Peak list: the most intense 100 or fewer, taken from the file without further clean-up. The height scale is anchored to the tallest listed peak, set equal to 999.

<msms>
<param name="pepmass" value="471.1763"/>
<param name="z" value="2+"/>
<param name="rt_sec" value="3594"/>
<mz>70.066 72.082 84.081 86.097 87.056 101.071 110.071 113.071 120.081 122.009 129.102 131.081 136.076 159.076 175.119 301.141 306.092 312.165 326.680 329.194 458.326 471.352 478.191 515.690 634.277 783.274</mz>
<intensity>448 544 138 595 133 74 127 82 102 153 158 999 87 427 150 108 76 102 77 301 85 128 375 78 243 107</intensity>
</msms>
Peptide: SAC(mmts)GVC(mmts)PGR
Probability correct: 99%
Also possible: none
Calculated mass: 940.3387 Da
Explained intensity: 64%
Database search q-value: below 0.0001
Protein: Large ribosomal subunit protein eL34 (RPL34, P49207)
Residues: 44-52
Precursor neutral mass: 940.338 Da
Residues whose order the peaks leave open: S1-A2, G4-V5, P7-G8
Fragment assignments: 175.12 = y1, 329.19 = y3, 478.19 = y4, 634.28 = y6, 783.27 = y7, 159.08 = b2, 312.17 = y3-NH3, 131.08 = a2, 306.09 = internal-C(mmts)GV, 70.07 = imm. P, 72.08 = imm. V

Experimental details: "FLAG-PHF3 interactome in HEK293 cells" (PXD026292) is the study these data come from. organism=Homo sapiens. Sample details: strain: HEK293T; material: cells (anti-FLAG immunoprecipitate); time: 48 h after transfection; extract: glycine eluate, trypsin digest. Digest: trypsin. Data were collected with HCD fragmentation on Q Exactive.